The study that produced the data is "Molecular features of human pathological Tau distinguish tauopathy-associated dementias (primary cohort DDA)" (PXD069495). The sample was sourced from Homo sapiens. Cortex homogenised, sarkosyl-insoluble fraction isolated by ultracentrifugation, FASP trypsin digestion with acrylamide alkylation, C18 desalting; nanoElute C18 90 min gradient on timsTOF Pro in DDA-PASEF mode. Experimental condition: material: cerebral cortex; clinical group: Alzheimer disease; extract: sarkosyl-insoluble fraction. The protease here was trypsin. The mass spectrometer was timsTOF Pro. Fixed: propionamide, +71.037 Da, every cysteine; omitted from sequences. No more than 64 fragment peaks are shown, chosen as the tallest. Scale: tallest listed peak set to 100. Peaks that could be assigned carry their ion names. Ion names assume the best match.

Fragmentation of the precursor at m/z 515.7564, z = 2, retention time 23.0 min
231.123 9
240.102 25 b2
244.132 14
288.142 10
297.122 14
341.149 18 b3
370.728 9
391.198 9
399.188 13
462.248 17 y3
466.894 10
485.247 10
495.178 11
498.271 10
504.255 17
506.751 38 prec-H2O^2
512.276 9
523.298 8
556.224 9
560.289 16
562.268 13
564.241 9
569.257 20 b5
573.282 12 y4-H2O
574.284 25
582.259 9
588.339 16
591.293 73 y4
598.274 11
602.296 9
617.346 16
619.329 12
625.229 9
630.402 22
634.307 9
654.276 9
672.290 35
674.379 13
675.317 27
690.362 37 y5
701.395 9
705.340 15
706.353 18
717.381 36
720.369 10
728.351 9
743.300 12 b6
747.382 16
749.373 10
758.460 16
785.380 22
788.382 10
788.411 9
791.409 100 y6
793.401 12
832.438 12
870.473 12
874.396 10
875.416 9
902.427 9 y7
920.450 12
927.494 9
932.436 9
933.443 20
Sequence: QE[-18.0106]TVECLR
How sure: leaning, 70%
Not ruled out: another sequence or form - doubtful, 30%